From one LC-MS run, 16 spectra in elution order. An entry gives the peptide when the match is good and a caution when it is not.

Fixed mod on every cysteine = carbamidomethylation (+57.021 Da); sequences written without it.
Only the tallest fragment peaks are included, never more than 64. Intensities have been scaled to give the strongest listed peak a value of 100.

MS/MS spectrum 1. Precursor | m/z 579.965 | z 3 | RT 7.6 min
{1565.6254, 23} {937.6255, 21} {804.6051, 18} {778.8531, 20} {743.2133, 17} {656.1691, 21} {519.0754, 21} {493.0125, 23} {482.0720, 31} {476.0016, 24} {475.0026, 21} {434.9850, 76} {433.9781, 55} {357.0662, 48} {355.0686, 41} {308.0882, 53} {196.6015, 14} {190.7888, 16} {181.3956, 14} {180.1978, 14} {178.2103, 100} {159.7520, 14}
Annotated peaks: nothing assigned
Peptide: none found
Observed mass: 1736.873 Da

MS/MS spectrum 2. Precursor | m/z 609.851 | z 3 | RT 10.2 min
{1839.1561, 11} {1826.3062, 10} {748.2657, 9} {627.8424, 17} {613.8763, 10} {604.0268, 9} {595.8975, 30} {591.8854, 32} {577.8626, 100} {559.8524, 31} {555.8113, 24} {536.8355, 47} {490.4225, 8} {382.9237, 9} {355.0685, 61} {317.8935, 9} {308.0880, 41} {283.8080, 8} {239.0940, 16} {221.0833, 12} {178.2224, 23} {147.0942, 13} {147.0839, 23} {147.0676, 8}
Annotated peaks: nothing assigned
Peptide: none found
Observed mass: 1826.531 Da

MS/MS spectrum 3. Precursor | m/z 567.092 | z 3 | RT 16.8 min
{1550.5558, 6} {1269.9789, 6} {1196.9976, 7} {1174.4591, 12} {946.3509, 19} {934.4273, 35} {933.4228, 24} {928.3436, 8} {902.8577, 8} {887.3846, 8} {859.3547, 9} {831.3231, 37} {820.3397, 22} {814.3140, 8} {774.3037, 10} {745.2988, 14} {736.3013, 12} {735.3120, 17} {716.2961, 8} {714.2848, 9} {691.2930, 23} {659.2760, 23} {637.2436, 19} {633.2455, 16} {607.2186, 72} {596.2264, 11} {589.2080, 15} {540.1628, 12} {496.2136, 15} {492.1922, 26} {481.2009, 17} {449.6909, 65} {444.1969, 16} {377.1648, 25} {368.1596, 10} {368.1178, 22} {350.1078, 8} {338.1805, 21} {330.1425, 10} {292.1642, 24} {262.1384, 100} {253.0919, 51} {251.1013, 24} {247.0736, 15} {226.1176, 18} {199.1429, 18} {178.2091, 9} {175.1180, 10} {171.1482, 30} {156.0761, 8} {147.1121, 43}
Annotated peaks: nothing assigned
Peptide: not identified
Observed mass: 1698.254 Da

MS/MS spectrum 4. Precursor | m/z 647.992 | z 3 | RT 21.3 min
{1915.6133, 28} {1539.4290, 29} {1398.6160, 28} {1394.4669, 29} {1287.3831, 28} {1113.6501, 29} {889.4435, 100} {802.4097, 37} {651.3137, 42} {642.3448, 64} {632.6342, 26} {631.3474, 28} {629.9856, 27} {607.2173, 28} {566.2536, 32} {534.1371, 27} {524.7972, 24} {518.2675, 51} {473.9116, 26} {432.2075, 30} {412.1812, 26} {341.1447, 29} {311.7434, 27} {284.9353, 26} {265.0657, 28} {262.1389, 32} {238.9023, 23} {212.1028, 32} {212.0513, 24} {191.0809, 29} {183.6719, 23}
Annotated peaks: nothing assigned
Peptide: none found
Observed mass: 1940.954 Da

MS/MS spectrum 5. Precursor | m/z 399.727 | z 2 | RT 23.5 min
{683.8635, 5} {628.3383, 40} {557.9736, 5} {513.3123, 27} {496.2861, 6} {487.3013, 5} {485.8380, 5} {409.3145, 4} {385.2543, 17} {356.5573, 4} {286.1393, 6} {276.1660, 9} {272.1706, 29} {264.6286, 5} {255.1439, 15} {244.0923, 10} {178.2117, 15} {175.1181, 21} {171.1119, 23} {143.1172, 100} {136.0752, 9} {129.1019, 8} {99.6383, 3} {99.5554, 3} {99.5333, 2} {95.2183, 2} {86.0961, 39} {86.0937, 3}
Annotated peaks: a2 at 143.1172, y5 at 628.3383, immonium L/I at 86.0961, y2 at 272.1706, y4 at 513.3123, b2 at 171.1119, y1 at 175.1181, y3 at 385.2543, y2-NH3 at 255.1439, int. DQ at 244.0923, b3 at 286.1393, y4-NH3 at 496.2861
Peptide: GLDQIPR (high)
Matched intensity: 79%
Bond coverage: 5 of 6
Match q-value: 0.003
Protein: histidine kinase (MSMEG_5663, A0R408)
Observed mass: 797.439 Da

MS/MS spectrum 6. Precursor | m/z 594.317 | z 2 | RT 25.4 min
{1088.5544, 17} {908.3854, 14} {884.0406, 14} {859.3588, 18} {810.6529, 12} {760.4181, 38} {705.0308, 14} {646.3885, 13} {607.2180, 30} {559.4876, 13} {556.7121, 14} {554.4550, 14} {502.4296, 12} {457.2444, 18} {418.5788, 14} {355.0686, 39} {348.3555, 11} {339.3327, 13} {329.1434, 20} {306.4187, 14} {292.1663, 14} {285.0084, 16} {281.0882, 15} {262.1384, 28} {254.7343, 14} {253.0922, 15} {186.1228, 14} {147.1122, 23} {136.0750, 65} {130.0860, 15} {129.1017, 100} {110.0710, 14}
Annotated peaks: y1-H2O at 129.1017, y7 at 760.4181, y1 at 147.1122, b3 at 329.1434, y10 at 1088.5544, y1-NH3 at 130.0860
Peptide: VDNVDNLTVAK (high)
Matched intensity: 31%
Bond coverage: 4 of 10
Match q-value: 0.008
Protein: Trypsin (MSMEG_5070, A0R2D2)
Observed mass: 1186.619 Da

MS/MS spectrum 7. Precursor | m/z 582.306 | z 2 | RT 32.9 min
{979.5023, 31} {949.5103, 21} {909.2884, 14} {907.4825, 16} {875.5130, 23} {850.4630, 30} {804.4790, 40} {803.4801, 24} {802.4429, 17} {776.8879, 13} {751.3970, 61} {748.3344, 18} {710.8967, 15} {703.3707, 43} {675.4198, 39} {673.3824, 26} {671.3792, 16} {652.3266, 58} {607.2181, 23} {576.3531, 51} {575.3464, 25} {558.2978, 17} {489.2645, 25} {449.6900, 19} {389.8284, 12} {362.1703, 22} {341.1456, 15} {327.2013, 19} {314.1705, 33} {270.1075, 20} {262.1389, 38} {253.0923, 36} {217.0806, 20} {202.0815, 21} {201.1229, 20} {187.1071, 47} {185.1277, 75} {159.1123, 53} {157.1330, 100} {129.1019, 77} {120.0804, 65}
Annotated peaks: immonium F at 120.0804, a2 at 187.1071, y6 at 703.3707, b3 at 362.1703, y8 at 949.5103, y7 at 802.4429
Peptide: DVFVEQTVAR (moderate)
Observed mass: 1162.597 Da
Probably mixed in: AIEVVYGADVK (2+, m/z 582.32): b2 at 185.1277, b3 at 314.1705, y5 at 489.2645, y6 at 652.3266, y7 at 751.3970, y8 at 850.4630

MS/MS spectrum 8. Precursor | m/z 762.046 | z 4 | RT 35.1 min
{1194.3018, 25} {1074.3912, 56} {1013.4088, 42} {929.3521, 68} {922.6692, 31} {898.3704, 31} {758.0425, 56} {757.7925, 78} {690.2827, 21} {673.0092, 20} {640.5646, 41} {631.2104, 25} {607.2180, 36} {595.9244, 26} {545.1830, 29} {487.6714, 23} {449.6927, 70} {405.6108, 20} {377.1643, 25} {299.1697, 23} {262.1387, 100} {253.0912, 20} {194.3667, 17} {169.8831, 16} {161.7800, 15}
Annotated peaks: nothing assigned
Peptide: no confident match
Observed mass: 3044.155 Da

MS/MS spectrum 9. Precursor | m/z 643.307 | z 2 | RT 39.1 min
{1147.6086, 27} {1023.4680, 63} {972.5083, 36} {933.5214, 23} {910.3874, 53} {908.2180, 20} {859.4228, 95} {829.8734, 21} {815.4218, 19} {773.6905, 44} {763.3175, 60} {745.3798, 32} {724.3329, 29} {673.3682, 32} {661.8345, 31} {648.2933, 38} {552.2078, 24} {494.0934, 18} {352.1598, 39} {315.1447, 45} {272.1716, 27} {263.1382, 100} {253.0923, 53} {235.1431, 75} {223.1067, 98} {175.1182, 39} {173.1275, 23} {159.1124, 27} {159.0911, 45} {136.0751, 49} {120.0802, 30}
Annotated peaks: b2 at 263.1382, a2 at 235.1431, y9 at 1023.4680, y7 at 763.3175, y8 at 910.3874, immonium Y at 136.0751, y1 at 175.1182, y6 at 648.2933, immonium F at 120.0802
Peptide: VYLFDAESGER (high)
Matched intensity: 39%
Bond coverage: 5 of 10
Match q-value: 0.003
Protein: Trehalose import ATP-binding protein SugC (MSMEG_3270, A0QXE3)
Observed mass: 1284.599 Da

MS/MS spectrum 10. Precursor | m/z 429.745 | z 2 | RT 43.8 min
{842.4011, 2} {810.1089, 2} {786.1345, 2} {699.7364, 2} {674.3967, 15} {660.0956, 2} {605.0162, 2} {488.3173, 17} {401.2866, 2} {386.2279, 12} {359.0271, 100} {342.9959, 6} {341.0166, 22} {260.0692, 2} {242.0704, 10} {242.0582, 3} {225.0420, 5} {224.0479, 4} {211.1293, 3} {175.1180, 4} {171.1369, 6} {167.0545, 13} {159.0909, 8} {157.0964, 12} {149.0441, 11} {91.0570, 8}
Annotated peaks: y4 at 488.3173, y5 at 674.3967, y6++ at 386.2279, a2 at 157.0964, immonium W at 159.0909, y1 at 175.1180, y3 at 401.2866
Peptide: SPWSLLR (high)
Matched intensity: 25%
Bond coverage: 5 of 6
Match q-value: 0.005
Observed mass: 857.475 Da

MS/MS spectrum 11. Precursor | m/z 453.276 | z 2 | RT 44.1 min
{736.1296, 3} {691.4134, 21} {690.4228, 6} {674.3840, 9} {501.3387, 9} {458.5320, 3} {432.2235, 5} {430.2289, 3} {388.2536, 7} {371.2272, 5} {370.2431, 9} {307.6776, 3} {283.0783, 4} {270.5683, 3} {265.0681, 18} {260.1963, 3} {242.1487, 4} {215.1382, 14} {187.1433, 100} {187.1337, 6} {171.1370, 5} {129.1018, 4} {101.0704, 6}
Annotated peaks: nothing assigned
Peptide: none found
Observed mass: 904.537 Da

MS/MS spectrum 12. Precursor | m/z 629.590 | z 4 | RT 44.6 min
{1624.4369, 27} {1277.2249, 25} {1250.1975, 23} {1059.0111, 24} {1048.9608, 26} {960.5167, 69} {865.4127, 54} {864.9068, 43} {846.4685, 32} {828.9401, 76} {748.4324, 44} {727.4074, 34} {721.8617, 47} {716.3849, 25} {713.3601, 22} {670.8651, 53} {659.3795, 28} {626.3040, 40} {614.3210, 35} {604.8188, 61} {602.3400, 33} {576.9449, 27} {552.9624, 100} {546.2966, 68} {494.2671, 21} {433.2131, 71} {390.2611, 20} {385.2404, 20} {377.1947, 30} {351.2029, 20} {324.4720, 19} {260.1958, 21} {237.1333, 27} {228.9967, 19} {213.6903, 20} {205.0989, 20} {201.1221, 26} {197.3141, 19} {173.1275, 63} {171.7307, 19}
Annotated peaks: nothing assigned
Peptide: no reliable match
Observed mass: 2514.331 Da

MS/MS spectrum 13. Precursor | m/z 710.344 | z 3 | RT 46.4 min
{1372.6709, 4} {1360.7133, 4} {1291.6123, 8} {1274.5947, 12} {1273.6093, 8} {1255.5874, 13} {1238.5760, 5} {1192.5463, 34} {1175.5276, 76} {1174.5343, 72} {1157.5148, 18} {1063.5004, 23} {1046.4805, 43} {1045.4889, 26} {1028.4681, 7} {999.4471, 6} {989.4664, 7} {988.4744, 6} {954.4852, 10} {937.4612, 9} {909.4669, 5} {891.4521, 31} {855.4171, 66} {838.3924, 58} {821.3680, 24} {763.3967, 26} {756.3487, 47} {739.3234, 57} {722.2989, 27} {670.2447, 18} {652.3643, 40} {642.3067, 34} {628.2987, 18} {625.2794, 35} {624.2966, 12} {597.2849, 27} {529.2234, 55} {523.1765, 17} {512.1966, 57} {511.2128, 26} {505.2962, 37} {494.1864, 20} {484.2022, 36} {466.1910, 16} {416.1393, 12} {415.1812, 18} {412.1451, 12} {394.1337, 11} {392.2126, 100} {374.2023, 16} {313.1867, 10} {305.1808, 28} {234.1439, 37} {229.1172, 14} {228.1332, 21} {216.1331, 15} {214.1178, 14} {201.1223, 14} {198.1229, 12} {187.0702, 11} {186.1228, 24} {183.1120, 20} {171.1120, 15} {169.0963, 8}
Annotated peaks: nothing assigned
Peptide: unassigned
Observed mass: 2128.010 Da

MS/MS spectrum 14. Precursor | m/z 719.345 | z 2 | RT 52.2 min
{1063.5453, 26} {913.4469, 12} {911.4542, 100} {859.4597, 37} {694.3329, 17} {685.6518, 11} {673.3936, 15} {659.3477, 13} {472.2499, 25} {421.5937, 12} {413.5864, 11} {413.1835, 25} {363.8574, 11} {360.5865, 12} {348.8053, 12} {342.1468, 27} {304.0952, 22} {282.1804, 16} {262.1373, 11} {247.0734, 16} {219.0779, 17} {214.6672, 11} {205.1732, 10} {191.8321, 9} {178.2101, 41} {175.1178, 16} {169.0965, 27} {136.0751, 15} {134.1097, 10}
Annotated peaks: y8 at 859.4597, y10 at 1063.5453, b3 at 304.0952, a2 at 219.0779, b2 at 247.0734, y1 at 175.1178, y6 at 673.3936
Peptide: DMGAGFGELNSLAR (high)
Matched intensity: 25%
Bond coverage: 6 of 13
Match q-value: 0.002
Observed mass: 1436.675 Da

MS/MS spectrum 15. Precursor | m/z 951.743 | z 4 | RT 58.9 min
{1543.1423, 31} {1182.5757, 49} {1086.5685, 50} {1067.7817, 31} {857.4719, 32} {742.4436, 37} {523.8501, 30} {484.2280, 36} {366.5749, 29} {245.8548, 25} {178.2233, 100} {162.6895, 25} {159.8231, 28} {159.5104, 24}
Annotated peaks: y10 at 1086.5685, b21++ at 1182.5757, y7 at 742.4436, y8 at 857.4719
Peptide: ILAEFGDHLTEEQRVPDNLGELGALTQDPSANIIK (low)
Observed mass: 3802.943 Da

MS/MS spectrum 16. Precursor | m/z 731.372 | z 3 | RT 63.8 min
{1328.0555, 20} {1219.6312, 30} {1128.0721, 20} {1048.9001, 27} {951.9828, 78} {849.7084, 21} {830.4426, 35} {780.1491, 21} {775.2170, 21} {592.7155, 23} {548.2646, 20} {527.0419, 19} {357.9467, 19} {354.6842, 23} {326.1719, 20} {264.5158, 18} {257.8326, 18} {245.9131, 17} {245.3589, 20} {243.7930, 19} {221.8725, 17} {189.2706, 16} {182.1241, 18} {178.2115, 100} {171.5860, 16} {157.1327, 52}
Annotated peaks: nothing assigned
Peptide: no confident match
Observed mass: 2191.094 Da

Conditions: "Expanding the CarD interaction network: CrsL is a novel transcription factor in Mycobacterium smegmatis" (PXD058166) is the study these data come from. Material from Mycolicibacterium smegmatis was analysed. Conditions of this sample: material: cells; genotype: wild type (untagged); time: stationary phase (24 h); medium: Middlebrook 7H9 with 0.2% glycerol and 0.05% Tween 80; extract: anti-FLAG immunoprecipitation eluate. Proteolytic enzyme: trypsin. The instrument was Orbitrap Fusion Lumos, and the fragmentation method was HCD.